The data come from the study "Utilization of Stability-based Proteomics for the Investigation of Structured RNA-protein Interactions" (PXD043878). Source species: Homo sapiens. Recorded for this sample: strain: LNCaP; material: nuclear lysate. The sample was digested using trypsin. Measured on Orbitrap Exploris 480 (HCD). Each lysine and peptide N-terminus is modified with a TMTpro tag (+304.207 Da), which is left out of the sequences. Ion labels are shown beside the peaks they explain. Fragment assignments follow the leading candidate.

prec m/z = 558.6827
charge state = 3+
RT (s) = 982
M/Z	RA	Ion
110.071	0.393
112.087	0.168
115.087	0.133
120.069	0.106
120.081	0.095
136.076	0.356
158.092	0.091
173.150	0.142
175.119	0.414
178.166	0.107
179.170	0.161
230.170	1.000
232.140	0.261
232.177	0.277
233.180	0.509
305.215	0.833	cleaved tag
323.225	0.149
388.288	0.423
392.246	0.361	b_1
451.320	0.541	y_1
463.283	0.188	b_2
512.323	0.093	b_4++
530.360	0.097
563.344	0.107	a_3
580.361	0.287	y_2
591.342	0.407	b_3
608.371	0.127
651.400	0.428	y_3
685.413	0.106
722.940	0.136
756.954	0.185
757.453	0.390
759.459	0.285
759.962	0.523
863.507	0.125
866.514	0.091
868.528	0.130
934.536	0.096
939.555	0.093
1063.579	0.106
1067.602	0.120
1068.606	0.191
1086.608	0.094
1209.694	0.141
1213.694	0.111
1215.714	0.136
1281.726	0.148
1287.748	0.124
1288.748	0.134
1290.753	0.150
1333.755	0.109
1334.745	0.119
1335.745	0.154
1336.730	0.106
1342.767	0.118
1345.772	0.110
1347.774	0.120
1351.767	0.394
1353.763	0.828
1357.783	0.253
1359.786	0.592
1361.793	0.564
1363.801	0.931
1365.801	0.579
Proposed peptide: SAQKAQ(+0.98)K
Probability correct: 90%
Other contenders: none
Modified residues: deamidation on Q6
Monoisotopic mass: 1673.0294 Da
Error: -1.8 ppm
Share of listed intensity explained: 19%
Cleavages seen: 6 of 6
Stretches of unproven order: none